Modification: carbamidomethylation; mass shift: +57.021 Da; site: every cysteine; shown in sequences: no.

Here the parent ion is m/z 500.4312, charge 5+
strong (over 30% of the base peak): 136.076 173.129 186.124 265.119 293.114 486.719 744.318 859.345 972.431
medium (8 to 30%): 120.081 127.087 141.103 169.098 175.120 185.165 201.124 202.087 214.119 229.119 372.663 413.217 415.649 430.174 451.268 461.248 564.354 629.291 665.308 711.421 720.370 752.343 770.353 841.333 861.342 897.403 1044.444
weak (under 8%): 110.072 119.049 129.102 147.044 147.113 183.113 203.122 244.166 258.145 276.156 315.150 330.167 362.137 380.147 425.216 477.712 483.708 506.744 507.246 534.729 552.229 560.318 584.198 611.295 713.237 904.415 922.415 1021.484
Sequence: (carb)-YCGTSRGKNVCTVLDDSEHEK (0.90)
Calculated monoisotopic mass: 2497.0962 Da
Precursor error: +9.4 ppm
Explained intensity: 59%
Bond coverage: 7 of 20
From protein: ATPase PAAT (PAAT, Q9H8K7)
Organism: Homo sapiens
Marked peaks:
Imm-H: 110.072
y1-18: 129.102
Imm-Y: 136.076
y1: 147.113
internal TV-28: 173.129
internal TV-18: 183.113
internal GK: 186.124
internal TV: 201.124
internal NV: 214.119
internal LD: 229.119
y2-18: 258.145
y2: 276.156
y5^2+: 315.150
y6^2+: 372.663
y3: 413.217
y7^2+: 430.174
y8-18^2+: 477.712
y8^2+: 486.719
y5: 629.291
y6: 744.318
y7-18: 841.333
y7: 859.345
y8: 972.431

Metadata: Sample: Homo sapiens. The spectra were recorded with HCD fragmentation.